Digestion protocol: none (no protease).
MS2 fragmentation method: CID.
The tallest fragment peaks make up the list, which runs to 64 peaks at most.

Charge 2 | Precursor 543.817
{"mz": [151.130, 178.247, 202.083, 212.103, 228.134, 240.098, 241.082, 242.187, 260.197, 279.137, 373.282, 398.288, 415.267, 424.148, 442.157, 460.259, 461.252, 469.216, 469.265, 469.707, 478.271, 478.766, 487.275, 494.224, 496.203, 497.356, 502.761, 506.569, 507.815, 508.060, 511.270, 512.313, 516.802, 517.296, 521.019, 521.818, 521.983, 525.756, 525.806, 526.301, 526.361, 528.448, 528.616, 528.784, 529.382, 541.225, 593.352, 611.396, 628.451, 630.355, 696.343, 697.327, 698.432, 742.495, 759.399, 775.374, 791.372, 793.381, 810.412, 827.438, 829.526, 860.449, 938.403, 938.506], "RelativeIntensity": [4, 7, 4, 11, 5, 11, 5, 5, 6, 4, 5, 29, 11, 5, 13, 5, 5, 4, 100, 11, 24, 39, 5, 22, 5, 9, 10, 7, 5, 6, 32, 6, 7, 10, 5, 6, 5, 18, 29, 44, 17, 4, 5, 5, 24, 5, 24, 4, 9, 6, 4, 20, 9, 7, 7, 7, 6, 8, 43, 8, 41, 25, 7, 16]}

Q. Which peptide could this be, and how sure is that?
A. QESNVRLKL
Confidence: confident, 99%
Lower-ranked matches: none

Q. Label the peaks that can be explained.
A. 202.083 [SN internal] | 240.098 [b2-H2O] | 241.082 [b2-NH3] | 242.187 [y2-H2O] | 260.197 [y2] | 373.282 [y3] | 398.288 [RLK internal] | 415.267 [y7++] | 442.157 [b4-NH3] | 469.265 [b8-H2O++] | 478.271 [b8++] | 497.356 [VRLK internal] | 529.382 [y4] | 541.225 [b5-NH3] | 628.451 [y5] | 696.343 [b6-H2O] | 697.327 [b6-NH3] | 742.495 [y6] | 810.412 [b7-NH3] | 827.438 [b7] | 829.526 [y7] | 938.506 [b8-NH3]

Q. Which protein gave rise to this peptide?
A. Septin-6 (SEPTIN6, Q14141), residues 89 to 97 (other genes whose proteins hold it: 1).

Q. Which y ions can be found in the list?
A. y2, y3, y4, y5, y6 and y7.